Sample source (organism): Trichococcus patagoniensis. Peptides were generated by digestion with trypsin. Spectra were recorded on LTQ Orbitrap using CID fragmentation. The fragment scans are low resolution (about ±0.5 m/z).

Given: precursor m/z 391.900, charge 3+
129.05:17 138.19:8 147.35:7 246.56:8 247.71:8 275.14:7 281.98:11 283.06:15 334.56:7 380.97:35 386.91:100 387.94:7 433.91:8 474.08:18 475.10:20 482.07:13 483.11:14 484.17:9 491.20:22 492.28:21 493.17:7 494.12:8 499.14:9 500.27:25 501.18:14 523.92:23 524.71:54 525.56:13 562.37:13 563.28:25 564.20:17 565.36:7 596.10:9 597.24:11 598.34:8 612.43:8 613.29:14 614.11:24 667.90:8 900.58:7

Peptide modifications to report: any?
Modifications to report: none.

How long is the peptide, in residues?
The peptide has 11 residues.

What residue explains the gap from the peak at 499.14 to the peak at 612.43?
They sit 113.29 apart, and that matches leucine or isoleucine (L/I) (residue mass 113.08).

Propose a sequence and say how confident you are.
- KVEAALASEKK - 99%

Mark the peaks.
y1-H2O at 129.05, y2^2 at 138.19, y2 at 275.14, y5^2 at 281.98, y9^2 or y4-NH3 at 474.08, y4 at 491.20, b5 at 499.14, y5 at 562.37, b6 at 612.43